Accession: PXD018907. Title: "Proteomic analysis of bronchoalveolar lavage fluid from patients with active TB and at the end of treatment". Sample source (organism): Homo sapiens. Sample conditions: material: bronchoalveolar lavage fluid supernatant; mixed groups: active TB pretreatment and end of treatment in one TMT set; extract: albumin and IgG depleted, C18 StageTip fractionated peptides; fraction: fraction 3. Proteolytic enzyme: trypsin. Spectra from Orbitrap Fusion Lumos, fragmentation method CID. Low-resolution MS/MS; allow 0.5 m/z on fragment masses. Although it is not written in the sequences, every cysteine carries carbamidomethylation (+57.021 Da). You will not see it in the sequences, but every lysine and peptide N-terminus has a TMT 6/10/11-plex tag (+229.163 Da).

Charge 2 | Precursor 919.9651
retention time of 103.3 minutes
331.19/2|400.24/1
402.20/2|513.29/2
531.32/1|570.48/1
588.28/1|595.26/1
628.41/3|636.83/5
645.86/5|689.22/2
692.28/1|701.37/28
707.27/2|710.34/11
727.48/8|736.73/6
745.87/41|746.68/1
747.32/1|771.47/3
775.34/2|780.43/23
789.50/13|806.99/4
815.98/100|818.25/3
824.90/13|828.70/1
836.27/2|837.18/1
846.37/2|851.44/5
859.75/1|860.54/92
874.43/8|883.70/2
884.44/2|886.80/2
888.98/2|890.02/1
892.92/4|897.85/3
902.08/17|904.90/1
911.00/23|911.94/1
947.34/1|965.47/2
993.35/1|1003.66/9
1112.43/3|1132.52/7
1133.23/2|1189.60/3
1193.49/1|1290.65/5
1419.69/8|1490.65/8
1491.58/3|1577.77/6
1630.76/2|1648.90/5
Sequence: AVLDVFEEGTEASAAT
Assignment confidence: 0.99
Mass error: +0.4 ppm | Matched intensity: 20% | Bonds covered: 11 of 15 | Protein: Alpha-1-antichymotrypsin (SERPINA3, P01011) | Residues: 361-376 | Precursor neutral mass: 1837.916 Da | Order taken from the database: A1-D4, A15-T16
Marked peaks:
b(4)	628.41
y(8)-H2O	689.22
b(5)	727.48
y(9)-H2O	818.25
b(6)	874.43
precursor-H2O^2	911.00
b(7)	1003.66
y(11)	1112.43
b(8)	1132.52
b(9)	1189.60
b(10)	1290.65
b(11)	1419.69
b(12)	1490.65
b(12) M+1	1491.58
b(13)	1577.77
b(14)-H2O	1630.76
b(14)	1648.90